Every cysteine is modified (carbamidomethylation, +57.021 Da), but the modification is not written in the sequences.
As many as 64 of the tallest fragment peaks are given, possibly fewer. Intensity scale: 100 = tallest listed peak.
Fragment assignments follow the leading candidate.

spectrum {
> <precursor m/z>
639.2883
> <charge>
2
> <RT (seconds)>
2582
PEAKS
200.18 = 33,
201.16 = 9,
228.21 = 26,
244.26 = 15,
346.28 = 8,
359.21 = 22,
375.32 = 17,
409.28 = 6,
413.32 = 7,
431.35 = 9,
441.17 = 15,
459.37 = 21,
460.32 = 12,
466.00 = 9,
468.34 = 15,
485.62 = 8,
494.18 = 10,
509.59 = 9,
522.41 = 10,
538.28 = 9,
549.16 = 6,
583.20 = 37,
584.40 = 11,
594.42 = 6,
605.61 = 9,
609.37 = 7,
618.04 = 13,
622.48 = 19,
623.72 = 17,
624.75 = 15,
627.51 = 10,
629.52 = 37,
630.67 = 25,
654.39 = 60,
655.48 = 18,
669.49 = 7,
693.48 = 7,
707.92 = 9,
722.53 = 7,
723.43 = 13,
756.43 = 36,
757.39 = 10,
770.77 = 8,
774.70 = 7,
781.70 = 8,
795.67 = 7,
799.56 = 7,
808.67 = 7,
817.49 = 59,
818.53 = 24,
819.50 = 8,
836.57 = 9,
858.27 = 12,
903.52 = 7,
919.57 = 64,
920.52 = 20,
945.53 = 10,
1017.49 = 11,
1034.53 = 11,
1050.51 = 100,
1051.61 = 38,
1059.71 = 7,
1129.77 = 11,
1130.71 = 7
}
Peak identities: {"200.18": "a2", "228.21": "b2", "244.26": "y2", "359.21": "b3", "375.32": "y3", "522.41": "b4", "538.28": "y4", "609.37": "b5", "669.49": "y5", "723.43": "b6-NH3", "756.43": "y6", "757.39": "y6 M+1", "903.52": "b7", "919.57": "y7", "920.52": "y7 M+1", "1017.49": "b8-NH3", "1034.53": "b8", "1050.51": "y8", "1051.61": "y8 M+1"}
Best candidate: NIMYSMYMPK
Conf.: near certain, 99%
Monoisotopic mass: 1276.5654 Da
Precursor mass error: -2.6 ppm
Matched intensity: 42%
Backbone bonds with an ion: 7 of 9
Protein match: Uncharacterized protein (Tb11.02.3180, Q385L8)
Protein positions: 85-94
Species: Trypanosoma brucei
Measured neutral mass: 1276.562 Da

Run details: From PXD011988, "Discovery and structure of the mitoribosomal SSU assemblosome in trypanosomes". Origin (species): Trypanosoma brucei brucei TREU927. Experimental condition: strain: TREU927; material: affinity-purified mitoribosomal small subunit assembly intermediate. Digestion of the proteins employed trypsin. The mass spectrometer was LTQ Orbitrap Elite. The fragment scans are low resolution (about ±0.5 m/z).